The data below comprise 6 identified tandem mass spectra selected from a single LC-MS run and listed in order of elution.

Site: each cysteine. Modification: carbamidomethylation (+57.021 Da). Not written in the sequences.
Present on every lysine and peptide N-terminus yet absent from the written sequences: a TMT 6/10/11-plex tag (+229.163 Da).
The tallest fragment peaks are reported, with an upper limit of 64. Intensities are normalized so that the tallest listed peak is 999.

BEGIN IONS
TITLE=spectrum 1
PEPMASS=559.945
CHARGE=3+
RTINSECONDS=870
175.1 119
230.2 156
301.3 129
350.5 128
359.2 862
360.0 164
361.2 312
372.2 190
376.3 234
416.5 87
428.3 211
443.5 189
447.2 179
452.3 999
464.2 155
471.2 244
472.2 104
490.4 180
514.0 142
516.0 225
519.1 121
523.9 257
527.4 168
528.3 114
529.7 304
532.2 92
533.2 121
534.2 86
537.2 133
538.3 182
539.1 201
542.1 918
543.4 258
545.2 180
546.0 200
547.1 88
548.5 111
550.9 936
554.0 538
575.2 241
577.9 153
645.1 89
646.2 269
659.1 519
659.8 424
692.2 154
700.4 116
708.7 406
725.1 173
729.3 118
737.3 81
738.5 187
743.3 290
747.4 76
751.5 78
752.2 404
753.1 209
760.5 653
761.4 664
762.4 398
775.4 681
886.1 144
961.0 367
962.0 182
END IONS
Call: GCQAEADRAEVSR
Estimated confidence: 99%
Not ruled out: none
Elemental formula: C63[13C]4H113N22[15N]O25S
Measured neutral mass: 1676.813 Da
Matched peaks:
m/z 175.1: y1
m/z 359.2: y6^2+
m/z 361.2: y3
m/z 416.5: y7^2+
m/z 447.2: b2
m/z 452.3: y8^2+
m/z 554.0: p-H2O^3+
m/z 575.2: b3
m/z 646.2: b4
m/z 659.1: b10^2+
m/z 708.7: b11^2+
m/z 747.4: a5
m/z 752.2: b12^2+
m/z 775.4: b5

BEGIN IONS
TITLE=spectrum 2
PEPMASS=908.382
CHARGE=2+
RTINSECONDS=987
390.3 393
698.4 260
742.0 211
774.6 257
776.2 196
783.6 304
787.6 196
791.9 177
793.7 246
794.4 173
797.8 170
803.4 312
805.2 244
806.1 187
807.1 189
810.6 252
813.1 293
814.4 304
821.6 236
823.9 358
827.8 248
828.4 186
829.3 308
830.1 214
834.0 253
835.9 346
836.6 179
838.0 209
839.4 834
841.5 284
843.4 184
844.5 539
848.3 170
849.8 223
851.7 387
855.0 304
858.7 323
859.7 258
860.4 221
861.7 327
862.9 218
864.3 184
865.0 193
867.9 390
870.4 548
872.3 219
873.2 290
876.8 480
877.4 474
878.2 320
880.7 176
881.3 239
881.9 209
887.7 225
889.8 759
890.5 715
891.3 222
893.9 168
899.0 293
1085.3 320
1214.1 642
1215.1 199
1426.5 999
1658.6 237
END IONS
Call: CNCNSGYEPDASGR
Estimated confidence: 90%
Not ruled out: none
Elemental formula: C68[13C]4H111N22[15N]O28S2
Measured neutral mass: 1814.749 Da
Matched peaks:
m/z 390.3: y4 or b1
m/z 848.3: b5-NH3
m/z 1085.3: b7
m/z 1426.5: y13

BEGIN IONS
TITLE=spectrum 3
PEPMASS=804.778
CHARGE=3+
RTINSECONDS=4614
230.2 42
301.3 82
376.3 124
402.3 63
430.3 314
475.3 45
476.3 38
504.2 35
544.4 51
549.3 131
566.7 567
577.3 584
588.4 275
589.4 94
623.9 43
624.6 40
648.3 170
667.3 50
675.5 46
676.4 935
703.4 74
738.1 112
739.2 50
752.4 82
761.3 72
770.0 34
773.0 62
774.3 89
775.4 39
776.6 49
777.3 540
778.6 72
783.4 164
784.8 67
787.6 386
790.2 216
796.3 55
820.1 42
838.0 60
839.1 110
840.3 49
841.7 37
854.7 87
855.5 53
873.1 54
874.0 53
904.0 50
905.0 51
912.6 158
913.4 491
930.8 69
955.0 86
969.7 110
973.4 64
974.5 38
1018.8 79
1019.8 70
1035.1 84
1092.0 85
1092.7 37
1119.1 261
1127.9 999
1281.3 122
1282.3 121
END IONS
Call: NCYATPTEDKADLVK
Estimated confidence: 90%
Not ruled out: none
Elemental formula: C97[13C]12H177N22[15N]3O33S
Measured neutral mass: 2411.312 Da
Matched peaks:
m/z 376.3: y1
m/z 475.3: y2
m/z 504.2: b2
m/z 566.7: y6^2+
m/z 588.4: y3
m/z 589.4: y3 isotope
m/z 623.9: y7^2+
m/z 667.3: b3
m/z 703.4: y4
m/z 738.1: b4
m/z 739.2: b4 isotope
m/z 774.3: y5
m/z 775.4: y5 isotope
m/z 787.6: y10^2+
m/z 838.0: y11^2+
m/z 839.1: b5
m/z 840.3: b5 isotope
m/z 913.4: b12^2+
m/z 955.0: y13^2+
m/z 969.7: b13^2+
m/z 1018.8: b14^2+
m/z 1035.1: y14^2+
m/z 1281.3: b9
m/z 1282.3: b9 isotope

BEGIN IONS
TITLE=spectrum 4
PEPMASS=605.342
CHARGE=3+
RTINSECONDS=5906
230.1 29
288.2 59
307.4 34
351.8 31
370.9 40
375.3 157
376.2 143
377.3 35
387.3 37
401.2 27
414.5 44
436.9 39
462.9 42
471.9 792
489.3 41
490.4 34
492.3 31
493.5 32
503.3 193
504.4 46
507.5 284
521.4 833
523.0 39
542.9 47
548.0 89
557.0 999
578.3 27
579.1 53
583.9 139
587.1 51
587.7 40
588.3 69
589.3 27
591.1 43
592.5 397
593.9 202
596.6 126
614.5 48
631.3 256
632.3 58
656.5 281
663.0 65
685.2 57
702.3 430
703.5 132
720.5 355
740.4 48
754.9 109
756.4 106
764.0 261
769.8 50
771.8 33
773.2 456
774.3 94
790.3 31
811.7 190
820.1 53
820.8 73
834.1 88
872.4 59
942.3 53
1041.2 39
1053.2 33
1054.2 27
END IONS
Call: HLLFSDVAAQQSLR
Estimated confidence: 99%
Not ruled out: none
Elemental formula: C78[13C]4H133N22[15N]O23
Measured neutral mass: 1813.004 Da
Matched peaks:
m/z 288.2: y2
m/z 375.3: y3
m/z 387.3: y7^2+
m/z 436.9: y8^2+
m/z 471.9: b6^2+
m/z 503.3: y4
m/z 504.4: y4 isotope
m/z 521.4: b7^2+
m/z 548.0: b8-H2O^2+
m/z 557.0: b8^2+
m/z 592.5: b9^2+
m/z 631.3: y5
m/z 632.3: y5 isotope
m/z 656.5: b10^2+
m/z 702.3: y6
m/z 703.5: y6 isotope
m/z 720.5: b11^2+
m/z 740.4: b4
m/z 754.9: b12-H2O^2+
m/z 756.4: y7-NH3
m/z 764.0: b12^2+
m/z 773.2: y7
m/z 774.3: y7 isotope
m/z 811.7: b13-H2O^2+

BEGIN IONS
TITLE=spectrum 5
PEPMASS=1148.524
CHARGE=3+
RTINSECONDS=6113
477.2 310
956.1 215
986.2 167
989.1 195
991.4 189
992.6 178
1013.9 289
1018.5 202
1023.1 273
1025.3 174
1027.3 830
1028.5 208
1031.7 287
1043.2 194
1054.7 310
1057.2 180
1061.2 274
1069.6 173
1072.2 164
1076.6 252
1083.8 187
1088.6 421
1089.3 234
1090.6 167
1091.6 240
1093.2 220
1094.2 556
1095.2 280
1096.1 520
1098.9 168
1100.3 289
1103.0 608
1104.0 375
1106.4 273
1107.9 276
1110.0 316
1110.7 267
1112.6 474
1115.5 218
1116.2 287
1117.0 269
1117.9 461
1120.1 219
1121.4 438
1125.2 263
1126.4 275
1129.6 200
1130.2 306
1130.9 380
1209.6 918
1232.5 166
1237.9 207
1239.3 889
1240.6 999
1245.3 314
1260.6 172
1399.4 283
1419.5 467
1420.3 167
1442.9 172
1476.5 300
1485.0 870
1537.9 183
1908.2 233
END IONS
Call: YGYFLNEETNSCVTHCPDGSYQDTK
Estimated confidence: 90%
Not ruled out: none
Elemental formula: C143[13C]8H221N35[15N]2O51S2
Measured neutral mass: 3442.550 Da
Matched peaks:
m/z 477.2: y2
m/z 1013.9: b15-H2O^2+
m/z 1023.1: b15^2+
m/z 1027.3: y7
m/z 1100.3: y17^2+
m/z 1103.0: b16^2+
m/z 1116.2: b7
m/z 1237.9: b19^2+
m/z 1239.3: y9
m/z 1245.3: b8
m/z 1399.4: y10

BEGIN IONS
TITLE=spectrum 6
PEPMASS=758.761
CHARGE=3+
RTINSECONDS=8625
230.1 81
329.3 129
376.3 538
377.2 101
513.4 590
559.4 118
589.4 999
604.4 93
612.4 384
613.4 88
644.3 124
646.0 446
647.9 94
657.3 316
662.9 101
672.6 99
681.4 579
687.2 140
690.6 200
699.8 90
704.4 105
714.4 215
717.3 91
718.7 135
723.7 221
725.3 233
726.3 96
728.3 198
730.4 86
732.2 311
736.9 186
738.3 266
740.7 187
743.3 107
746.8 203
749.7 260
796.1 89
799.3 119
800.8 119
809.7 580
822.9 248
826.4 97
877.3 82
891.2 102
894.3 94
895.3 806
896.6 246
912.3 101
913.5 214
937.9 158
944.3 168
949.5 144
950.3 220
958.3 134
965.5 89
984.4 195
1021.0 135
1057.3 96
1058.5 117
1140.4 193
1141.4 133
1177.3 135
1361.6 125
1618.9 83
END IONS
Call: TCQLYPNAIASTLVHK
Estimated confidence: 99%
Not ruled out: none
Elemental formula: C96[13C]8H170N24[15N]2O28S
Measured neutral mass: 2273.261 Da
Matched peaks:
m/z 376.3: y1
m/z 377.2: y1 isotope
m/z 513.4: y2
m/z 589.4: b8^2+
m/z 612.4: y3
m/z 613.4: y3 isotope
m/z 646.0: b9^2+
m/z 681.4: b10^2+
m/z 690.6: y11^2+
m/z 725.3: y4
m/z 726.3: y4 isotope
m/z 732.2: b4
m/z 822.9: b13-H2O^2+
m/z 826.4: y5
m/z 877.3: b5-H2O
m/z 895.3: b5
m/z 913.5: y6
m/z 950.3: b15^2+
m/z 984.4: y7
m/z 1361.6: b10

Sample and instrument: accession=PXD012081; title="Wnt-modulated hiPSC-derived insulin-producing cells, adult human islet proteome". The sample was sourced from Homo sapiens. Sample conditions: run type: fraction series; material: hiPSC-derived pancreatic endocrine cells and adult pancreatic islets (mixed in TMT pool); extract: basic pH reversed-phase peptide fraction. Protein digestion was performed with trypsin. Instrument: Orbitrap Fusion, CID. Fragment masses are of low resolution, good to about 0.5 m/z.